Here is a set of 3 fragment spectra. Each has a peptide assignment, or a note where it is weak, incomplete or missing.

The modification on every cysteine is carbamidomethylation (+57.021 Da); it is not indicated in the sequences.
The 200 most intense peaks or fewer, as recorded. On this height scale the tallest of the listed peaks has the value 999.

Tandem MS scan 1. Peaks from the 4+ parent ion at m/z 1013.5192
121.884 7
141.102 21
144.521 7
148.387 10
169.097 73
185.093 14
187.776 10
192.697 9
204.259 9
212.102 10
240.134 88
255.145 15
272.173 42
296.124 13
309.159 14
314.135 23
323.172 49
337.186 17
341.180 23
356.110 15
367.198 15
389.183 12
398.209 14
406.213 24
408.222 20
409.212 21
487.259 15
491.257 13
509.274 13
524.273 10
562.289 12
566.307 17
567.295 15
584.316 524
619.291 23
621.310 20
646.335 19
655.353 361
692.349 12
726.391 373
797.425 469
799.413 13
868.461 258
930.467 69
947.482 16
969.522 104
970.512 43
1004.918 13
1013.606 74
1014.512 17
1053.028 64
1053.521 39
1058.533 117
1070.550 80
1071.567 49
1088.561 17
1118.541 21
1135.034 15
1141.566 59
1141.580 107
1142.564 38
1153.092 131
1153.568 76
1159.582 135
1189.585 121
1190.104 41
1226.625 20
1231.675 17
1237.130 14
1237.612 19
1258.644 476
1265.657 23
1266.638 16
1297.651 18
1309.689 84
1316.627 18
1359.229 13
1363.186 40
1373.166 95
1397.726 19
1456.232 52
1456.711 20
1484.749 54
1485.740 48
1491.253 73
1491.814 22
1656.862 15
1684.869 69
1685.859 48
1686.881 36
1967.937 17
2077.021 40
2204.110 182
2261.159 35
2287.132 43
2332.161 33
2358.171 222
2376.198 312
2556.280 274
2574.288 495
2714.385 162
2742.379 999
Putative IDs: {"(+42.01)-STTMRPTLQTVPESLPADHVTAPTPAPAATTAAAAPSQPR": 0.99}
Share of listed intensity explained: 85%
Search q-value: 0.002
Protein match: MAP/microtubule affinity-regulating kinase 3 (LOC113505160, A0A7E5WTP6)
Organism: Trichoplusia ni
Annotation: 141.102 -> internal PA-CO | 169.097 -> internal PA | 185.093 -> internal PS | 240.134 -> internal APA | 255.145 -> y2-NH3 | 272.173 -> y2 | 314.135 -> b3-H2O | 337.186 -> internal PAPA | 341.180 -> internal PAAT | 367.198 -> internal APTP | 487.259 -> y4 | 509.274 -> internal PAPAAT | 524.273 -> internal PESLP | 562.289 -> y12-H2O²⁺ | 566.307 -> y5-H2O | 567.295 -> y5-NH3 | 584.316 -> y5 | 619.291 -> b5 | 621.310 -> b11-NH3²⁺ | 646.335 -> y14-H2O²⁺ | 655.353 -> y6 | 726.391 -> y7 | 797.425 -> y8 | 868.461 -> y9 | 930.467 -> b8 | 969.522 -> y10 | 1053.028 -> b19²⁺ | 1053.521 -> b19²⁺ M+1 | 1058.533 -> b9 | 1070.550 -> y11 | 1141.566 -> b10-H2O | 1141.580 -> y12 | 1142.564 -> b10-H2O M+1 | 1153.092 -> b21²⁺ | 1159.582 -> b10 | 1237.130 -> b23²⁺ | 1258.644 -> b11 | 1309.689 -> y14 | 1363.186 -> b26-NH3²⁺ | 1484.749 -> b13 | 1485.740 -> b13 M+1 | 1491.253 -> b29²⁺ | 1656.862 -> a15 | 1684.869 -> b15 | 1685.859 -> b15 M+1 | 1967.937 -> b18 | 2204.110 -> b20 | 2287.132 -> b21-H2O | 2358.171 -> b22-H2O | 2376.198 -> b22 | 2556.280 -> b24-H2O | 2574.288 -> b24 | 2714.385 -> a26 | 2742.379 -> b26

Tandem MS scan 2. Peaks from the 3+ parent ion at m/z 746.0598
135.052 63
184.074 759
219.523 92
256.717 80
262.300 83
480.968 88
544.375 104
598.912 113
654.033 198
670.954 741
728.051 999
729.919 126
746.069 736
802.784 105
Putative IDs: {"(-17.03)-QVMMFSATLSKEIRPVCKK": 0.60}
Annotation: 729.919 -> y12²⁺

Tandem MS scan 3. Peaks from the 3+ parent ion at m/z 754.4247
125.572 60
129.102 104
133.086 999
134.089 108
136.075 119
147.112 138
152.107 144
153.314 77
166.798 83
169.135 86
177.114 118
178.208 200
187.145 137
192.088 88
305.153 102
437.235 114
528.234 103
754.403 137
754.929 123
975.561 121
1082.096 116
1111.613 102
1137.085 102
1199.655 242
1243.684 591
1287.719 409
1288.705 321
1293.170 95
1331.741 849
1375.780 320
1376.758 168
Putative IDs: unassigned

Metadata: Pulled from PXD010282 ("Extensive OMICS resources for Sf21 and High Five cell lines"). Species in the dataset: Spodoptera frugiperda and Trichoplusia ni. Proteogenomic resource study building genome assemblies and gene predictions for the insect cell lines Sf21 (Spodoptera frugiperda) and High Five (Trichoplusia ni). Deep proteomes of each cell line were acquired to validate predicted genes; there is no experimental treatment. The sample was digested using trypsin. Where isotope peaks gave a fragment's charge, it was converted to its singly charged m/z.